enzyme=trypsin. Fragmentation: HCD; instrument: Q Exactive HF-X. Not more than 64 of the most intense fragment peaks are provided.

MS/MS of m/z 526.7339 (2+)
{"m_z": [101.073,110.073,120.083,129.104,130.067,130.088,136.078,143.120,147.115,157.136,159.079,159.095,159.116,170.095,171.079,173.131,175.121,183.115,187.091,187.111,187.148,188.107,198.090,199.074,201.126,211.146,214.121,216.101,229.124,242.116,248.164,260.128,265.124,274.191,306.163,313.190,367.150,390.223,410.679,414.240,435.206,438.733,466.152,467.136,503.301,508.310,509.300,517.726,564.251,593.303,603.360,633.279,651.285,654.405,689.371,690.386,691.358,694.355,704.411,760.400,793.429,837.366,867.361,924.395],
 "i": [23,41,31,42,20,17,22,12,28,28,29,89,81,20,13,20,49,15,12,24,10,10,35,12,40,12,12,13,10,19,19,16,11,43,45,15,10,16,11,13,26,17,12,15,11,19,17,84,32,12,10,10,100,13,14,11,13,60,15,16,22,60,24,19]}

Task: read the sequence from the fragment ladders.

The precursor, m/z 526.7339 with charge state 2+, has neutral mass 1051.453 Da.

y series, reading in from the C-terminus, initial value water plus a proton (19.018):
y1 175.121: +156.103 = R
y2 306.163: +131.042 = M
y3 435.206: +129.043 = E
y4 564.251: +129.045 = E
y5 651.285: +87.034 = S
y6 837.366: +186.081 = W
y7 924.395: +87.029 = S
Intact peptide (MH+) less the final y ion: 128.07 = Q

The match is QSWSEEMR (calculated mass 1051.439 Da).

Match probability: 0.99
Annotation: 101.073 [a1], 159.095 [immonium W], 175.121 [y1], 188.107 [a2], 198.090 [b2-H2O], 199.074 [b2-NH3], 216.101 [b2], 306.163 [y2], 435.206 [y3], 517.726 [parent-H2O(2+)], 564.251 [y4], 633.279 [y5-H2O], 651.285 [y5], 837.366 [y6], 924.395 [y7]